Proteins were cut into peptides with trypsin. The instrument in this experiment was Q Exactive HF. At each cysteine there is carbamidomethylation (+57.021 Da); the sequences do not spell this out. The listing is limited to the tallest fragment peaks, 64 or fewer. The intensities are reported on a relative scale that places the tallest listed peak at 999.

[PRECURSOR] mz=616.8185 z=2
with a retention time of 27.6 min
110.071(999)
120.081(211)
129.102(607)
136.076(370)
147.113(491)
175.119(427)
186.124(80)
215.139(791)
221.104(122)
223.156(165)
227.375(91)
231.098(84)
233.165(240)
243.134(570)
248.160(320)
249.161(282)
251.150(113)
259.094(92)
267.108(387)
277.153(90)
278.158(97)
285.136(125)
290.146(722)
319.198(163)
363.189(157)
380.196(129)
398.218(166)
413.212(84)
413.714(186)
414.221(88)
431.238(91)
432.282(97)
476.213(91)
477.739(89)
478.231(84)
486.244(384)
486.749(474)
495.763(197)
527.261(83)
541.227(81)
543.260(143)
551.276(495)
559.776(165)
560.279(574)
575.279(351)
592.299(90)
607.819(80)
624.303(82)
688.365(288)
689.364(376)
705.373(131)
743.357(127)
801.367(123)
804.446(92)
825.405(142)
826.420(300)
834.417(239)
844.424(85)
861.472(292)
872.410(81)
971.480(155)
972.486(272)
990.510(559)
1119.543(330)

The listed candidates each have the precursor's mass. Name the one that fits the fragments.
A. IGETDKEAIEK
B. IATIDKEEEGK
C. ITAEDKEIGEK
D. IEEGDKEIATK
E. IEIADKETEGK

D.

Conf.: high, 90%
Annotation: 129.10 -> y1-H2O, 147.11 -> y1, 215.14 -> a2, 243.13 -> b2, 248.16 -> y2, 319.20 -> y3, 431.24 -> y8++, 432.28 -> y4, 486.75 -> y9-H2O++, 495.76 -> y9++, 551.28 -> y10-H2O++, 560.28 -> y10++, 607.82 -> prec-H2O++, 801.37 -> b7, 804.45 -> y7, 861.47 -> y8, 990.51 -> y9, 1119.54 -> y10